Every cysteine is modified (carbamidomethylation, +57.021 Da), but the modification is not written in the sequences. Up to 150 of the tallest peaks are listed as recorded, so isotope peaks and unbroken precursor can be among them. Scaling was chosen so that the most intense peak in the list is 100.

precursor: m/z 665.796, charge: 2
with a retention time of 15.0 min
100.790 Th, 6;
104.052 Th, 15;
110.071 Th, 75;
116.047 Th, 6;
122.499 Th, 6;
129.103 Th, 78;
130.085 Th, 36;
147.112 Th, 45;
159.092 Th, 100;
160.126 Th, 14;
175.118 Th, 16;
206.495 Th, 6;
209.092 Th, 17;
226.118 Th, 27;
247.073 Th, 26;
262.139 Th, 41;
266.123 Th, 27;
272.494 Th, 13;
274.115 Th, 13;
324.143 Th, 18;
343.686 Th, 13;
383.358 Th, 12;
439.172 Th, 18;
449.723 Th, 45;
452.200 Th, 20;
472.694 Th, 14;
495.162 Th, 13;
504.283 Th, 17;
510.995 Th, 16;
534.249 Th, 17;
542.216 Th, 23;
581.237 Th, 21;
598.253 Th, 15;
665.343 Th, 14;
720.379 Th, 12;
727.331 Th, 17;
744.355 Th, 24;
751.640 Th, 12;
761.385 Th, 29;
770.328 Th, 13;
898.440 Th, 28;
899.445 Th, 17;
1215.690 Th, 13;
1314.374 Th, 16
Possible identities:
* MDWHQENKDK (0.99)
PTMs: none
Theoretical neutral mass: 1329.5772 Da
Cleavages seen: 6 of 9
Neutral mass: 1329.577 Da
Residues whose order the peaks leave open: M1-D2, Q5-E6, N7-K8
Labelled peaks: 147.112 y1 +K, 262.139 y2 +D, 504.283 y4 +NK, 761.385 y6 +QE, 898.440 y7 +H, 449.723 y7^2, 247.073 b2 +MD, 129.103 y1-H2O, 130.085 y1-NH3, 744.355 y6-NH3, 534.249 y8-NH3^2, 266.123 internal HQ, 439.172 internal DWH, 104.052 imm M, 110.071 imm H, 159.092 imm W, 899.445 y7 iso1

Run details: Tandem mass spectra were obtained by HCD. No biological sample was used; the peptides were synthesised.